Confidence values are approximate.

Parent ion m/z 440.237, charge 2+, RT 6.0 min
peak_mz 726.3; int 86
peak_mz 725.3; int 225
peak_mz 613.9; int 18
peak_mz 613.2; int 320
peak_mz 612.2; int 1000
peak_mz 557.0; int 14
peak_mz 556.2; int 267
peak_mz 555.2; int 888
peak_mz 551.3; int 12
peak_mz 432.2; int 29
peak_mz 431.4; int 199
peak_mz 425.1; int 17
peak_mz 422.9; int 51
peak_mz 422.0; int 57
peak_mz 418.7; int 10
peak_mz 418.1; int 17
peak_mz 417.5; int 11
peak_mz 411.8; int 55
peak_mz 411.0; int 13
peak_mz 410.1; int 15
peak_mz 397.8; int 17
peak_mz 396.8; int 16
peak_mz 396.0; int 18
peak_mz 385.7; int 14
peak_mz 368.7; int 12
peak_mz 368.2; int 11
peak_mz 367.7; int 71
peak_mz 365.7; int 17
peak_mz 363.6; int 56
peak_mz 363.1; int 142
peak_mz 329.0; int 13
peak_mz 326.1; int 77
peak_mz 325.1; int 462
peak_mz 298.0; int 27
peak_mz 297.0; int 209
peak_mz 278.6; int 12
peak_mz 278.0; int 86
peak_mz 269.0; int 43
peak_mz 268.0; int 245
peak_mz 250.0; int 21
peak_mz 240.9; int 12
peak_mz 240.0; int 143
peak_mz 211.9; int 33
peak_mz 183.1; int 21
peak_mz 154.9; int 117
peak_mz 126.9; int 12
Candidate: GPLGEPGPR
How sure: 0.45
Lower-ranked matches: another sequence or form, probability 0.55
Marked peaks: 555.2 [y_5+] | 278.0 [y_5++] | 612.2 [y_6+] | 725.3 [y_7+] | 363.1 [y_7++] | 411.8 [y_8++] | 154.9 [b_2+] | 268.0 [b_3+] | 325.1 [b_4+] | 250.0 [b_3-H2O+] | 240.0 [a_3+] | 431.4 [precursor-H2O++] | 556.2 [y_5+ iso1] | 613.2 [y_6+ iso1] | 726.3 [y_7+ iso1]

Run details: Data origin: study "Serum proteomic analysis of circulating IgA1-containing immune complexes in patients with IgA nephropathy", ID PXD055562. This one is from Homo sapiens. Cleaved with trypsin. The experiment used LTQ Orbitrap Velos as its mass spectrometer. Fragment m/z values are accurate only to about 0.5.